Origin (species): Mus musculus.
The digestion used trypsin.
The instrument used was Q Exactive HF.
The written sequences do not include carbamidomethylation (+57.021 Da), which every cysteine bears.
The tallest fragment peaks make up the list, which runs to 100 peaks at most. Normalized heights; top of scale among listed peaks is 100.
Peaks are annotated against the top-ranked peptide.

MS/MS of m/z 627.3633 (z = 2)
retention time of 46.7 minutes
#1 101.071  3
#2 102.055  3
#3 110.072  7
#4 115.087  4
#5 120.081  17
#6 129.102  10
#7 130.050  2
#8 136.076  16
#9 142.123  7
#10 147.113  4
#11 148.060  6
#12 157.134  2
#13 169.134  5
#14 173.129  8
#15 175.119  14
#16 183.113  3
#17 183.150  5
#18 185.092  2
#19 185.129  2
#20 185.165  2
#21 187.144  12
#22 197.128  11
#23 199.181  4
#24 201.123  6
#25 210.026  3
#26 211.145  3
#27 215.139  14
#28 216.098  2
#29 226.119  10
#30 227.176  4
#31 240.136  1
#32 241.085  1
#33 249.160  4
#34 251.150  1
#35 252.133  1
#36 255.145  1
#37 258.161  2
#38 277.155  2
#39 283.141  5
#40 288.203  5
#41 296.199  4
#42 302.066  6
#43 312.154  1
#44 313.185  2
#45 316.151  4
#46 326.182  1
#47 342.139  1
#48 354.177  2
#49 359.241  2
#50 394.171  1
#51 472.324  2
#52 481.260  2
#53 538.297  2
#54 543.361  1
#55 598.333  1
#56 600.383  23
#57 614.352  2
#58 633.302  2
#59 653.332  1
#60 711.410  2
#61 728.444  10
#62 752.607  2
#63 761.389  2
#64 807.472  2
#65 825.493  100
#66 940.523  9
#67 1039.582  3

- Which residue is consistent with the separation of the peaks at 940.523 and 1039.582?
  Gap 99.059: valine (V), residue mass 99.068.

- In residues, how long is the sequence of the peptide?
  The peptide is 12 residues long.

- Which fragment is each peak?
  y(8)+	825.493
y(6)+	600.383
y(1)+	175.119
b(2)+	215.139
a(2)+	187.144
b(2)-H2O+	197.128
y(7)+	728.444
internal-PQ	226.119
y(9)+	940.523
internal-TV-CO	173.129
internal-TV	201.123
internal-PQG	283.141
y(2)+	288.203
internal-TVD	316.151
b(3)-H2O+	296.199
imm(Q)	101.071
internal-TV-H2O	183.113
y(10)+	1039.582
y(7)-NH3+	711.410
y(3)+	359.241
internal-AL	185.129
y(4)+	472.324
internal-GALA	313.185
internal-AL-CO	157.134
internal-PQGALA	538.297
internal-PQGA	354.177
y(5)+	543.361
internal-VDP	312.154

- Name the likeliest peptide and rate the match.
  LTVDPQGALAIR (prob. 0.99)

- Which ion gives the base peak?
  m/z 825.493 is identified as y(8)+, representing the last 8 residues (PQGALAIR), charge 1+.